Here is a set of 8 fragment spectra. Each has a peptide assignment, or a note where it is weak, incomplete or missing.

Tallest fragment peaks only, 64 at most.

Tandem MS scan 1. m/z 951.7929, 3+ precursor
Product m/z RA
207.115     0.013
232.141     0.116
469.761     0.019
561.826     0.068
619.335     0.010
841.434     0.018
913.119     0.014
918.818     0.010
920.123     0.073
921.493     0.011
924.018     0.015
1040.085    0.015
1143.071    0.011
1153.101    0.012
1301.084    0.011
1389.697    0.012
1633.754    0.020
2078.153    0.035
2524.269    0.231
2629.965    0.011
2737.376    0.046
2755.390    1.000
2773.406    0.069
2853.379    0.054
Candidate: S[Phospho]FSMQDLTLIRDEDALPLQRPDGR [toss-up]; SFS[Phospho]MQDLTLIRDEDALPLQRPDGR [long shot]; SFSMQDLT[Phospho]LIRDEDALPLQRPDGR [long shot]
The peaks do not settle the modification site.
Peak assignments (top candidate):
ion	m/z
b22-H3PO4	2524.27
y2	232.14
y10(2+)	561.83
precursor	2853.38
y18	2078.15
b14-H3PO4	1633.75
y8(2+)	469.76
b12-H3PO4	1389.70
y8-NH3	921.49
y11(2+)	619.34

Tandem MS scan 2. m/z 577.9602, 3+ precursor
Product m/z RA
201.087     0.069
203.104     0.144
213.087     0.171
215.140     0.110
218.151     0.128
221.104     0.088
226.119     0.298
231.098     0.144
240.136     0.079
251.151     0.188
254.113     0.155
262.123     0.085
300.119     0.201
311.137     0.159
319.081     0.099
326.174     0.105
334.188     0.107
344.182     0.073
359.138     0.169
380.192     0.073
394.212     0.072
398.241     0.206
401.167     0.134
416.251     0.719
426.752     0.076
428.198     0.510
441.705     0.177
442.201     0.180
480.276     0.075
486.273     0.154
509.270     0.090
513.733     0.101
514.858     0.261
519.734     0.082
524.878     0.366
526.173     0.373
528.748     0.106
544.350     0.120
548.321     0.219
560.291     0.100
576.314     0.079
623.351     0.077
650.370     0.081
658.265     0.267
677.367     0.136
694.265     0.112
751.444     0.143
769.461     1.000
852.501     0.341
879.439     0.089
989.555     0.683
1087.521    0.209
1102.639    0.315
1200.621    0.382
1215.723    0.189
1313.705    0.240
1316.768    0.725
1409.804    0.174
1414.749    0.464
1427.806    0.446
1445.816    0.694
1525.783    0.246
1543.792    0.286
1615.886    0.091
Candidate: STETILHT[Phospho]PQKPTAK [near certain]
Molecular formula: C72H123N20O27P
Peak assignments:
ion	m/z
y7	769.46
y12-H3PO4	1316.77
y4	416.25
y13-H3PO4	1445.82
y9-H3PO4	989.56
y12	1414.75
y10	1200.62
y8-H3PO4	852.50
y10-H3PO4	1102.64
int. PQ	226.12
y13	1543.79
y13-H2O	1525.78
y11	1313.71
y9	1087.52
y4-H2O	398.24
b3-H2O	300.12
y11-H3PO4	1215.72
int. LH	251.15
int. TE-H2O	213.09
int. TE	231.10
int. TE-CO	203.10
y7-H2O	751.44
b4-H2O	401.17
y2	218.15
y5	544.35
int. TI	215.14
int. ETI-H2O	326.17
int. HT[Phospho]	319.08
int. PQKPTA	623.35
y8-H3PO4(2+)	426.75
int. ETI	344.18

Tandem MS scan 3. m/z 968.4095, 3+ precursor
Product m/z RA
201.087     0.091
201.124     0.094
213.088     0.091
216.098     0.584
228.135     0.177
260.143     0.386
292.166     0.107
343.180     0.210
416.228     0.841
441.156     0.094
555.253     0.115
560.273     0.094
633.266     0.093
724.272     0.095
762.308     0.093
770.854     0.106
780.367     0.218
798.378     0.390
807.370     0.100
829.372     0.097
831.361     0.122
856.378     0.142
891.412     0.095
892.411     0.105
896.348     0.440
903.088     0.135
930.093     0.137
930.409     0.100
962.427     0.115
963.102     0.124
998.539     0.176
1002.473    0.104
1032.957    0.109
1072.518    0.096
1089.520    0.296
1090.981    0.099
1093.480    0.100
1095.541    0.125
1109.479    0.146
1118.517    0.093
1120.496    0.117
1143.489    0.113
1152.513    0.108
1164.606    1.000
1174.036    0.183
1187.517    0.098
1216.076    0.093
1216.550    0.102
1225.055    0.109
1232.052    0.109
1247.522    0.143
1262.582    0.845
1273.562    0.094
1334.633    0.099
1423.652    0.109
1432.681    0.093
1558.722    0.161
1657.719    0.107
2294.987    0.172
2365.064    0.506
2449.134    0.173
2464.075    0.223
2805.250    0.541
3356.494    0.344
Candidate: MKT[Phospho]PADTGFAFPDWAYKPESS[Phospho]PGSR [likely]; MKT[Phospho]PADTGFAFPDWAYKPES[Phospho]SPGSR [long shot]
The peaks do not settle the modification site.
Peak assignments (top candidate):
ion	m/z
y4	416.23
y22-H3PO4	2365.06
y8	896.35
y8-H3PO4	798.38
b2	260.14
y10-H3PO4	1089.52
b3-H3PO4	343.18
y20	2294.99
y14-H3PO4	1558.72
b11	1247.52
y22(2+)	1232.05
b10-H3PO4	1002.47
y10	1187.52
b6	724.27
b16-H3PO4(2+)	891.41
y23-H3PO4(2+)	1273.56
b3	441.16
int. PDWAY	633.27

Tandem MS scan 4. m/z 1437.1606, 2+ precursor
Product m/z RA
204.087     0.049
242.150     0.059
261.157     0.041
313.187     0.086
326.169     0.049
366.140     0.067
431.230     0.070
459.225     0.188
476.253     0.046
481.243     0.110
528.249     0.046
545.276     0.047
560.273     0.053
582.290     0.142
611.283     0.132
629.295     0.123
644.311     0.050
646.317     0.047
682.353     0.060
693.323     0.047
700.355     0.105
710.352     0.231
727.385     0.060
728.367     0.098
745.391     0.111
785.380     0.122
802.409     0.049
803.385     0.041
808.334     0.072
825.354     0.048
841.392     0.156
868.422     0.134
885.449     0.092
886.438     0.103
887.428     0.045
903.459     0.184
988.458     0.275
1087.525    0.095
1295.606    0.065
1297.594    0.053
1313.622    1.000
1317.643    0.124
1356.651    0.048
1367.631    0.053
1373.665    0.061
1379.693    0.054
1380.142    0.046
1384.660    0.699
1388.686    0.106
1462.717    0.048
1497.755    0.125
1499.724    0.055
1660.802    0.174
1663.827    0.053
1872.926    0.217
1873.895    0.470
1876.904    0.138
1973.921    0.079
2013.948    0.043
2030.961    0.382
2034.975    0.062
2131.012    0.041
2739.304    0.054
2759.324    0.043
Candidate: QLAYS[Phospho]TVGTPDYIAPEVFMQTGYNK [very likely]; QLAYST[Phospho]VGTPDYIAPEVFMQTGYNK [long shot]
The peaks do not settle the modification site.
Molecular formula: C127H190N29O43PS
Peak assignments (top candidate):
ion	m/z
y11	1313.62
y12	1384.66
y18	2030.96
y8	988.46
y6	710.35
b4-NH3	459.23
b9-H3PO4	903.46
y14	1660.80
y7	841.39
y5	582.29
y13	1497.76
b7-H3PO4	745.39
y4	481.24
y9	1087.53
b3	313.19
y17	1973.92
y11-H2O	1295.61
b2	242.15
int. PDYIA	560.27
y12-NH3	1367.63
int. PEV	326.17
b8-H3PO4	802.41
b14-H3PO4	1462.72
b7-H2O	825.35
y6-NH3	693.32
b5-H3PO4	545.28
b6-H3PO4	646.32
b4	476.25
y18-NH3	2013.95
y2	261.16

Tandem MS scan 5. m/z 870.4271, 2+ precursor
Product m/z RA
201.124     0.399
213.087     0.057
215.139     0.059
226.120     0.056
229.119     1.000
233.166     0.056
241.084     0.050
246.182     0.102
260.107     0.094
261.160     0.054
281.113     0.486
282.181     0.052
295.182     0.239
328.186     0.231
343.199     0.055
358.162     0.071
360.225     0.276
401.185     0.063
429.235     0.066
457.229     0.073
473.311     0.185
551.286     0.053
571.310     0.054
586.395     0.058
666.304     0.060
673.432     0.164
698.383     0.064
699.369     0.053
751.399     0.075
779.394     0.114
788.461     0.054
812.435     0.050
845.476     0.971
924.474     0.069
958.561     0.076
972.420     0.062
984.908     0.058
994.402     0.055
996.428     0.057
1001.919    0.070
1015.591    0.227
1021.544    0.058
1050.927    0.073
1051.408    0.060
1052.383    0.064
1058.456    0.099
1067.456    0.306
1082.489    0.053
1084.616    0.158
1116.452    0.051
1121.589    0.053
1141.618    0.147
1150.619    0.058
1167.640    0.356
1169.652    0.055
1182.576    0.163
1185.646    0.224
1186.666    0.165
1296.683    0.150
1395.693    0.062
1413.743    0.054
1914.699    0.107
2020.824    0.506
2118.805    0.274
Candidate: VEVETS[Phospho]GIGDSLLNVK [near certain]
Molecular formula: C71H123N18O30P
Peak assignments:
ion	m/z
b2	229.12
y8	845.48
a2	201.12
y3	360.23
b3	328.19
y10	1015.59
y12-H3PO4	1185.65
y4	473.31
y6	673.43
y11	1182.58
y11-H3PO4	1084.62
y2	246.18
y9	958.56
b4	457.23
int. EVE	358.16
a4	429.24
y5	586.40
y3-NH3	343.20
y7	788.46
y14-H3PO4	1413.74

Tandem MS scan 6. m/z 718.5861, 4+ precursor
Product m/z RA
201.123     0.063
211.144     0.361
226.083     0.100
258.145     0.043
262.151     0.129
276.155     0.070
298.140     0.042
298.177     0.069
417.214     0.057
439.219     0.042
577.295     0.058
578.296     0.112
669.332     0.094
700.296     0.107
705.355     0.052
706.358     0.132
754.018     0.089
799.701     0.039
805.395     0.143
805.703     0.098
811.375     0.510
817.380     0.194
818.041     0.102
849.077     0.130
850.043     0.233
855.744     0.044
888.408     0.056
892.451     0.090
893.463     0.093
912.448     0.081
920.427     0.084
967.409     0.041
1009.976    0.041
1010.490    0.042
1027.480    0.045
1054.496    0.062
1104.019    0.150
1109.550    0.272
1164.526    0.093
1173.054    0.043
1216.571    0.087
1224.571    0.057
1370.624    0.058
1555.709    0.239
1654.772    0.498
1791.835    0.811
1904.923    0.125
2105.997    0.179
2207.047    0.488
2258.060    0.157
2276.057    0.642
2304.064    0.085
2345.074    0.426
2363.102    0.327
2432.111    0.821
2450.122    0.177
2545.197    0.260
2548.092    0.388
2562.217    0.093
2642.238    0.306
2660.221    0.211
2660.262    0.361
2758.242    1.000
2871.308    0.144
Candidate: LPIS[Phospho]SSTSNLHVDREQDVITC[Carbamidomethyl]YEK [toss-up]; LPISS[Phospho]STSNLHVDREQDVITC[Carbamidomethyl]YEK [long shot]; LPISSS[Phospho]TSNLHVDREQDVITC[Carbamidomethyl]YEK [long shot]
The peaks do not settle the modification site.
Peak assignments (top candidate):
ion	m/z
y23	2758.24
y14	1791.84
y19-H2O	2276.06
y13	1654.77
y18	2207.05
y21	2548.09
y23-H3PO4	2660.26
b2	211.14
y20-H2O	2363.10
y12	1555.71
y21(3+)	850.04
y17	2106.00
y21-H3PO4	2450.12
y18(2+)	1104.02
precursor	2871.31
y15	1904.92
y5	700.30
y7	912.45
y2	276.16
y23-H2O(2+)	1370.62
y8	1027.48
y2-H2O	258.15
y3	439.22
y16(2+)	1009.98
b9	967.41

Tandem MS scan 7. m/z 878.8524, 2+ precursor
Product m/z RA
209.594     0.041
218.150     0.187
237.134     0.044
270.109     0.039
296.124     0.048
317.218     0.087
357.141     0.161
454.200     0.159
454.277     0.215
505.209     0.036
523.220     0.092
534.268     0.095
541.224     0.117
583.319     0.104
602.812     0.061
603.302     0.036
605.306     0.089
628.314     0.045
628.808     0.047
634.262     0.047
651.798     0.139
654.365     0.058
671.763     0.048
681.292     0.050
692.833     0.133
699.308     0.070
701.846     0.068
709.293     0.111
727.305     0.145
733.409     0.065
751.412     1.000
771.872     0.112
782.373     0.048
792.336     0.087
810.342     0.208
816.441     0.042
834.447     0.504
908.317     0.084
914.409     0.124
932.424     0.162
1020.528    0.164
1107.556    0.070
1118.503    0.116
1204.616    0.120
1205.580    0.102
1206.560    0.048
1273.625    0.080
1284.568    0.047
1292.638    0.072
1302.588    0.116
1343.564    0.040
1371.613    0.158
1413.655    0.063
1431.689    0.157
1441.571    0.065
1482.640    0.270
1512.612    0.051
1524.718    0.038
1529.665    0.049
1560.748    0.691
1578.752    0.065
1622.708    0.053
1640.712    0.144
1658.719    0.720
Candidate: SAES[Phospho]PSWT[Phospho]PAEHVAK [very likely]; S[Phospho]AESPSWT[Phospho]PAEHVAK [long shot]
The peaks do not settle the modification site.
Molecular formula: C70H107N19O30P2
Peak assignments (top candidate):
ion	m/z
y7	751.41
y8-H3PO4	834.45
y4	454.28
y2	218.15
y9-H3PO4	1020.53
y8	932.42
b4-H3PO4	357.14
y12-H3PO4	1371.61
b7-H3PO4	727.31
y11(2+)	651.80
y8-H2O	914.41
y11-H3PO4	1204.62
b6-H3PO4	541.22
y9	1118.50
y11	1302.59
y5	583.32
int. PAEHV	534.27
int. PAEHVA	605.31
y3	317.22
b8-H3PO4	908.32
y10-H3PO4	1107.56
b13-H3PO4	1441.57
y11-H3PO4(2+)	602.81
b14-H3PO4	1512.61
b12-H3PO4(2+)	671.76
y11-H2O	1284.57
int. HV	237.13
b3-H2O	270.11

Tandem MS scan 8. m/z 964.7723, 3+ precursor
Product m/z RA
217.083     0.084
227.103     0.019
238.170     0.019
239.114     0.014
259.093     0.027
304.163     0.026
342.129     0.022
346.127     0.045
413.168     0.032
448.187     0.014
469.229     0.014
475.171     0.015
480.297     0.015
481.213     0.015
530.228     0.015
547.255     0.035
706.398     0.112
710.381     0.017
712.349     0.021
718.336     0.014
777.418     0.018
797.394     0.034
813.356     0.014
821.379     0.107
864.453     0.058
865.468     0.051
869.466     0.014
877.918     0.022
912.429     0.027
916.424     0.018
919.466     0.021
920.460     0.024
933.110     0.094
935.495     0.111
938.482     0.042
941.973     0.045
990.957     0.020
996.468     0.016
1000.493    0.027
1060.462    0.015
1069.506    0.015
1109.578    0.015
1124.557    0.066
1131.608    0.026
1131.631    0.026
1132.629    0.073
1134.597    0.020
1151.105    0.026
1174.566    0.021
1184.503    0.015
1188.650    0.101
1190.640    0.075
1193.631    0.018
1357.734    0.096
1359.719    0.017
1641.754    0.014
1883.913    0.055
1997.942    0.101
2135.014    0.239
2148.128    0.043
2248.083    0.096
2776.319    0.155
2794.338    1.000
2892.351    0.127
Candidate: GFENVIHDKLPLQES[Phospho]EEEEREER [very likely]
Molecular formula: C119H187N34O48P
Peak assignments:
ion	m/z
y17-H3PO4	2135.01
y13-H3PO4(2+)	821.38
y16-H3PO4	1997.94
y18-H3PO4	2248.08
y18-H3PO4(2+)	1124.56
y15-H3PO4(2+)	941.97
b5	547.26
b7	797.39
b8	912.43
y2	304.16
y14-H3PO4(2+)	877.92
y15(2+)	990.96
b5-NH3	530.23
y13-H3PO4	1641.75
b4	448.19

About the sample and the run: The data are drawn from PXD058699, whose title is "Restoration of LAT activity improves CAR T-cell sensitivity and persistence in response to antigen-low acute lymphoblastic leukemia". The sample under study is from Homo sapiens. The protein sample was treated with trypsin for digestion. Instrument used: Q Exactive HF-X. Where isotope peaks gave a fragment's charge, it was converted to its singly charged m/z.